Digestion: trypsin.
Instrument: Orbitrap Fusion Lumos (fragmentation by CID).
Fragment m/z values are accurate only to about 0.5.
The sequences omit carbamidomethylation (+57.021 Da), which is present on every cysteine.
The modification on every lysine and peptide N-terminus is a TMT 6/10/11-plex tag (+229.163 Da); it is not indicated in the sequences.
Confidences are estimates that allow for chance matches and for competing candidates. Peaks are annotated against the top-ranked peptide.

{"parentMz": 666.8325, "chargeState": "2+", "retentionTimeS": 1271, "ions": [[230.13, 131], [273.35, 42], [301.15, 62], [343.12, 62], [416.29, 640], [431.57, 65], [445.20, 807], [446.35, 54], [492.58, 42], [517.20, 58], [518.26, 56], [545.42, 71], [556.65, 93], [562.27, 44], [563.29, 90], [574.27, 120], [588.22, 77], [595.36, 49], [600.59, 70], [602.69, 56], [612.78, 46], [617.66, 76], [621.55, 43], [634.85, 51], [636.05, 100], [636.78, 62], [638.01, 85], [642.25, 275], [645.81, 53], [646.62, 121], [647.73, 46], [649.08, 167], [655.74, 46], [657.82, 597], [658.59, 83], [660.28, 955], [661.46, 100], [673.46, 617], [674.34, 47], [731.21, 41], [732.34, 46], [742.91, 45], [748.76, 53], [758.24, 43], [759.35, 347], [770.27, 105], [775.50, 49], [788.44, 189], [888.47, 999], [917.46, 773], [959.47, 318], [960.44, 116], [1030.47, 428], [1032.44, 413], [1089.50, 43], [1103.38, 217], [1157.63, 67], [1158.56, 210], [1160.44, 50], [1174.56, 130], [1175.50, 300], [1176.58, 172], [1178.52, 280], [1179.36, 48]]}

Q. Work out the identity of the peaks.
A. 445.20 y_4, 574.27 y_5, 673.46 y_6, 788.44 y_7, 917.46 y_8, 1032.44 y_9, 301.15 b_1, 416.29 b_2, 545.42 b_3, 660.28 b_4, 759.35 b_5, 888.47 b_6, 959.47 b_7, 1030.47 b_8, 1158.56 b_9, 642.25 b_4-H2O, 273.35 a_1, 657.82 precursor-H2O²⁺, 446.35 y_4 isotope, 661.46 b_4 isotope, 674.34 y_6 isotope, 960.44 b_7 isotope

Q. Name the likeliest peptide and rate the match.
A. ADEDVEAAQR 0.99

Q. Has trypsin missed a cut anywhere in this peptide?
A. No missed cleavages.

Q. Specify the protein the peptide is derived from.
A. Differentially expressed in FDCP 6 homolog (DEF6, Q9H4E7), residues 522 to 531.